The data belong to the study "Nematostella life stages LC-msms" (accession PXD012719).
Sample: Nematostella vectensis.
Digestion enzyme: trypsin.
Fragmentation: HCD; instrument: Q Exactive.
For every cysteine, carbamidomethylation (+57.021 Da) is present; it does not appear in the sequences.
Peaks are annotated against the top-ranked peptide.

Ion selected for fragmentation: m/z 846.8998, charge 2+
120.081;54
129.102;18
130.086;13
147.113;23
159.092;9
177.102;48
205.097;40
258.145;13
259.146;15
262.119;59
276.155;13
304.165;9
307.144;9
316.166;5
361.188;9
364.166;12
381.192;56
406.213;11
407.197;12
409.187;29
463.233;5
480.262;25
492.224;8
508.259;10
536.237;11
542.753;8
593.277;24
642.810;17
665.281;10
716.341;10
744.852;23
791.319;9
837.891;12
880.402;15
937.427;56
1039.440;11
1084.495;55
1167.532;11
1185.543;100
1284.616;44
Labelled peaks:
- 147.113: y1
- 276.155: y2
- 407.197: y3
- 536.237: y4
- 665.281: y5
- 880.402: y7
- 937.427: y8
- 1084.495: y9
- 542.753: y9++
- 1185.543: y10
- 593.277: y10++
- 1284.616: y11
- 642.810: y11++
- 716.341: y12++
- 744.852: y13++
- 205.097: b2
- 262.119: b3
- 409.187: b4
- 508.259: b5
- 129.102: y1-H2O
- 130.086: y1-NH3
- 258.145: y2-H2O
- 1167.532: y10-H2O
- 177.102: a2
- 381.192: a4
- 480.262: a5
- 837.891: p-H2O++
- 304.165: int(GFV)
- 120.081: Imm-F
Candidates, best first:
1. GFGFVTFGSKEEMEK, probability 99%
Modifications: none; Mass error: -0.9 ppm; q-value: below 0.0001; Residues the ladder does not order: G1-F2, S9-K10